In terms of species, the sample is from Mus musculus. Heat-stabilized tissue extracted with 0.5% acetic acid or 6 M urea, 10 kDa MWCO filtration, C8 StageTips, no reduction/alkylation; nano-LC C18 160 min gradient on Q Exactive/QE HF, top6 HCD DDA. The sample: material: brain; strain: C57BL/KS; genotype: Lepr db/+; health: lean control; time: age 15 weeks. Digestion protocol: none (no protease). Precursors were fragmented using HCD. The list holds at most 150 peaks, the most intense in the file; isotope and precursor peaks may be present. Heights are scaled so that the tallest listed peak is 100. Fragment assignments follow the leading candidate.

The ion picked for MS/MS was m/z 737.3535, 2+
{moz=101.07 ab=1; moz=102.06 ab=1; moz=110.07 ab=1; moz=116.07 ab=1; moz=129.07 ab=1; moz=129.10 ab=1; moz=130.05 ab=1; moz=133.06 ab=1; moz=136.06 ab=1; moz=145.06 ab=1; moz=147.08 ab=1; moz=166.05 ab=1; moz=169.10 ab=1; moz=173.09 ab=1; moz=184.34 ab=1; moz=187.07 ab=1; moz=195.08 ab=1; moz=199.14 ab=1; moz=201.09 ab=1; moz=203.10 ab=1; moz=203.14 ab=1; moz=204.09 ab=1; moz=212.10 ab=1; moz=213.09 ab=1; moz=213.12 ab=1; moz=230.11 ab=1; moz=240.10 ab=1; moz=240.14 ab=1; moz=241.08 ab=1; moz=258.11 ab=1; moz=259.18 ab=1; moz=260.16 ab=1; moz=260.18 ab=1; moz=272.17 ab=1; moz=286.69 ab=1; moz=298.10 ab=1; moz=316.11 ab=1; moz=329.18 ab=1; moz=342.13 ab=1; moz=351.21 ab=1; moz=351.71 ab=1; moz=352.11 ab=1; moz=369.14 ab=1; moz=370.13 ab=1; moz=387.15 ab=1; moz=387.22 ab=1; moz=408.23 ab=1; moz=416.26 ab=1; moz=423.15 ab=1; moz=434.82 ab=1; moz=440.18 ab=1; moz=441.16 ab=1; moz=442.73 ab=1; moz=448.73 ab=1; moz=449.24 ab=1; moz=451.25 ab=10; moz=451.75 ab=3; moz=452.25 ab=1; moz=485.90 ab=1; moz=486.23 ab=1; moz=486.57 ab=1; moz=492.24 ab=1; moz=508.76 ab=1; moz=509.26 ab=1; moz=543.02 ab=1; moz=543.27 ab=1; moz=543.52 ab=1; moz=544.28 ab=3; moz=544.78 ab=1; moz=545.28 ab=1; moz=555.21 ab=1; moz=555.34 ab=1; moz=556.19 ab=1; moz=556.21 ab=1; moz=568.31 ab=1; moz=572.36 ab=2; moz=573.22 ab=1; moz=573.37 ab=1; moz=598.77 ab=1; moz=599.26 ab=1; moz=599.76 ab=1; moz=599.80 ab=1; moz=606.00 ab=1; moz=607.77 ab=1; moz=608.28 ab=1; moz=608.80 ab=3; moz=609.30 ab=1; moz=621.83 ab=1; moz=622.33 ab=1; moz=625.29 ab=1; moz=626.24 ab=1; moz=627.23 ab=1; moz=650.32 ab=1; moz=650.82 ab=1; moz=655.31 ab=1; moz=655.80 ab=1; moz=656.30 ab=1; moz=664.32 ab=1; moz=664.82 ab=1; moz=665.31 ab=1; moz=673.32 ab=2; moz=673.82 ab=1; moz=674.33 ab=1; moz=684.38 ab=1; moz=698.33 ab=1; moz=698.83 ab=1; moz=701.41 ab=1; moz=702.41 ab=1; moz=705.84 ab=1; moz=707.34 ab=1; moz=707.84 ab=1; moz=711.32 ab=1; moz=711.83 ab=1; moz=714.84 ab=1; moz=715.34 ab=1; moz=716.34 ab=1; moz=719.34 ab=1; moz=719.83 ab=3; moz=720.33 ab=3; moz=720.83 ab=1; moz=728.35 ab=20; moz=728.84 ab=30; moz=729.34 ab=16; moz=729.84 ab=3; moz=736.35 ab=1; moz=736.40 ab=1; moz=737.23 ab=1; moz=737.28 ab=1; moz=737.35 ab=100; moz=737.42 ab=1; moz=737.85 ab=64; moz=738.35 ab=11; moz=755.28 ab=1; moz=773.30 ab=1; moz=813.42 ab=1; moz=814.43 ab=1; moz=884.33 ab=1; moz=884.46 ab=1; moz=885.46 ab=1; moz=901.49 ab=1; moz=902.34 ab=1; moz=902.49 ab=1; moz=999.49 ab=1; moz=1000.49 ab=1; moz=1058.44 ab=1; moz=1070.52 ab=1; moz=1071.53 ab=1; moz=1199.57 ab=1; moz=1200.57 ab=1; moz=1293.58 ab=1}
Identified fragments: y1 = 147.08, y2 = 260.16, y3 = 416.26, y4 = 572.36, y5 = 701.41, y7 = 901.49, y7++ = 451.25, y8++ = 508.76, y9++ = 544.28, y10++ = 608.80, y11++ = 673.32, b2 = 258.11, b3 = 387.15, b5 = 573.22, b7 = 773.30, b8 = 902.34, b9 = 1058.44, b10++ = 607.77, b11++ = 664.32, y1-H2O = 129.07, y1-NH3 = 130.05, y4-NH3 = 555.34, y5-NH3 = 684.38, y6-NH3 = 813.42, y7-NH3 = 884.46, y7-NH3++ = 442.73, y8-NH3 = 999.49, y9-NH3 = 1070.52, y10-NH3 = 1199.57, y10-H2O++ = 599.80, b2-H2O = 240.10, b2-NH3 = 241.08, b3-H2O = 369.14, b3-NH3 = 370.13, b4-H2O = 440.18, b4-NH3 = 441.16, b5-H2O = 555.21, b5-NH3 = 556.19, b6-H2O = 626.24, b6-NH3 = 627.23, b7-H2O = 755.28, b8-H2O = 884.33, b10-H2O++ = 598.77, b10-NH3++ = 599.26, b11-H2O++ = 655.31, b11-NH3++ = 655.80, a1 = 101.07, a2 = 230.11, parent-H2O++ = 728.35, parent-NH3++ = 728.84, parent++ = 737.35, EA-CO internal = 173.09, AD internal = 187.07, EA internal = 201.09, EAD-H2O internal = 298.10, EAD internal = 316.11, AEER internal = 486.23, imm E = 102.06, y7++ isotope = 451.75, y7++ 2nd isotope = 452.25, y8++ isotope = 509.26, y9++ isotope = 544.78, y9++ 2nd isotope = 545.28, b5-H2O isotope = 556.21, y4 isotope = 573.37, b10-NH3++ isotope = 599.76, b10++ isotope = 608.28, y10++ isotope = 609.30, b11-NH3++ isotope = 656.30, b11++ isotope = 664.82, y11++ isotope = 673.82, y11++ 2nd isotope = 674.33, y5 isotope = 702.41, parent-NH3++ isotope = 729.34, parent-NH3++ 2nd isotope = 729.84, parent++ isotope = 737.85, parent++ 2nd isotope = 738.35, y6-NH3 isotope = 814.43, y7-NH3 isotope = 885.46, y7 isotope = 902.49, y8-NH3 isotope = 1000.49, y9-NH3 isotope = 1071.53, y10-NH3 isotope = 1200.57
First choice: QEEADAEERRLQ
ID confidence: almost certain
Runners-up: nothing close
PTMs: none | Calculated mass: 1472.6855 Da | Precursor error: +4.7 ppm | Bonds covered: 10 of 11 | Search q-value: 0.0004 | From protein: Neurosecretory protein VGF (Vgf, Q0VGU4) | Species: Mus musculus | Measured neutral mass: 1472.692 Da